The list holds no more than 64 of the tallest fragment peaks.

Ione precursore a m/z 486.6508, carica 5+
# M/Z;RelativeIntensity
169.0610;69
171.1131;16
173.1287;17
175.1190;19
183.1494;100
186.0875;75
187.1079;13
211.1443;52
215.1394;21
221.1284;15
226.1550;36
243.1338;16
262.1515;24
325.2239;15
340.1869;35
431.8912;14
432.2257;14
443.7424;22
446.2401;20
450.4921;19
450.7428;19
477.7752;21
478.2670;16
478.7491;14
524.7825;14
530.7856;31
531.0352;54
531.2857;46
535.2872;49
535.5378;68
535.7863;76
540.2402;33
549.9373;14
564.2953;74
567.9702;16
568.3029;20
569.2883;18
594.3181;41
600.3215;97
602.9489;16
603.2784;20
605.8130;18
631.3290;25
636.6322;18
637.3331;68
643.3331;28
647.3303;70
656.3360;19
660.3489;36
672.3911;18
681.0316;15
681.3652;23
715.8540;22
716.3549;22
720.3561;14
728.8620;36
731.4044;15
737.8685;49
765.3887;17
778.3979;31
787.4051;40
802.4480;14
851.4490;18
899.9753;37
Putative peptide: GQPLEPK(+58.01)VYTMGPPREELSSR, probability 35%
Neutral mass: 2428.218 Da
Peak identities:
169.0610 b2-NH3
175.1190 y1
186.0875 b2
262.1515 y2
340.1869 int. PLE
478.7491 y8-NH3++
535.7863 b9++
564.2953 y10++
720.3561 y6
728.8620 b13++

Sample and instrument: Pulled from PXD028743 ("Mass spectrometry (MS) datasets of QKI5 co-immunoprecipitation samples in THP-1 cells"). Taxon: Homo sapiens. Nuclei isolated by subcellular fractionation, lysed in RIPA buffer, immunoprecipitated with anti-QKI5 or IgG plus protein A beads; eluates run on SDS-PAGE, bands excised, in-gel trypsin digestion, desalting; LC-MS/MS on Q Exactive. The sample: strain: THP-1; material: nuclear lysate; treatment: anti-QKI5 immunoprecipitation. Digestion of the proteins employed trypsin. Tandem mass spectra were obtained on Q Exactive by means of HCD fragmentation.